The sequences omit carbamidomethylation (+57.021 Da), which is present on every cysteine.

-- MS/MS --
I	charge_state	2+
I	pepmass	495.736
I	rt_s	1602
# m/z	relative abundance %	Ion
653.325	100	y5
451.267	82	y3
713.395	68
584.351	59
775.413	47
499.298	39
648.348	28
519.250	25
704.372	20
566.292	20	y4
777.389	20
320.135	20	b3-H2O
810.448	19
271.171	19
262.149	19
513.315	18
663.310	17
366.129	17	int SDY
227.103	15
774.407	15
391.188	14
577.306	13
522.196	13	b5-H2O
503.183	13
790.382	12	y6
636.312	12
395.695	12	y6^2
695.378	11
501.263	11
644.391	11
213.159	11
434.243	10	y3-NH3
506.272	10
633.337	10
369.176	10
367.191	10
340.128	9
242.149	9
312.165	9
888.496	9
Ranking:
- EAHSDYIR | 0.99
PTMs: none
Monoisotopic mass: 989.4567 Da
Cleavages seen: 4 of 7
Measured neutral mass: 989.457 Da
Peptide ends: one end was not made by the enzyme
Stretches of unproven order: E1-A2, Y6-R8

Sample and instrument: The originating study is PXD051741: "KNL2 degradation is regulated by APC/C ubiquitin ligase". The sample was prepared from Arabidopsis thaliana. Sample conditions: extract: IgG bead affinity purification, in-gel tryptic digest. Digestion was done with trypsin. The mass spectrometer was maXis.